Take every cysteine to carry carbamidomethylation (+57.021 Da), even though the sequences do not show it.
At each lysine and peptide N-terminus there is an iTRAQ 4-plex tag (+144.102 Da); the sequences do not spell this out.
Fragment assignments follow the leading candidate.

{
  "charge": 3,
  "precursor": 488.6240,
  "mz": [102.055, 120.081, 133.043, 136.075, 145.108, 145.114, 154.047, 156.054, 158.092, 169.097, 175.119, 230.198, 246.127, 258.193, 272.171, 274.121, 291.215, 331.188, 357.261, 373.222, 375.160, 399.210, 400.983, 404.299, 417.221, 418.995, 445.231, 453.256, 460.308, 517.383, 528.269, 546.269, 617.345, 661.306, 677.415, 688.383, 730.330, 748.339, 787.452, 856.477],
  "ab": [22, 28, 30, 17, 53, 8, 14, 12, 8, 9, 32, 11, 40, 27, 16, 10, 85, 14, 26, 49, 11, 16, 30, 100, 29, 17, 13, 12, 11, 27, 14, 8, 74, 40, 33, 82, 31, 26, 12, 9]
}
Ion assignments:
ion	m/z
y1 +K	291.215
y2 +L	404.299
y3 +I	517.383
y4 +C	677.415
b1 +L	258.193
b2 +V	357.261
b4 +ME	617.345
b5 +A	688.383
b6 +V	787.452
a1	230.198
a3	460.308
internal CI-CO	246.127
internal CI	274.121
Imm-E	102.055
Imm-C(cam)	133.043
whole tag	145.108
Candidate sequences:
#1 LVMEAVCILK [0.99]
Elemental formula: C60[13C]6H118N14[15N]2O16S2 | Theoretical neutral mass: 1462.8495 Da | Explained intensity: 58% | Bonds covered: 8 of 9 | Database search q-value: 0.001 | Neutral mass: 1462.850 Da

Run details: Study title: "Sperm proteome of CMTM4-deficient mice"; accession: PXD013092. The sample comes from Mus musculus. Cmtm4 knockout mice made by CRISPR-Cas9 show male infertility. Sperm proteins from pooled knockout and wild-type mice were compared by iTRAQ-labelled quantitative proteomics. Recorded for this sample: material: sperm; itraq mix: Cmtm4 knockout and wild type. The enzyme used for digestion was trypsin. MS instrument: Q Exactive.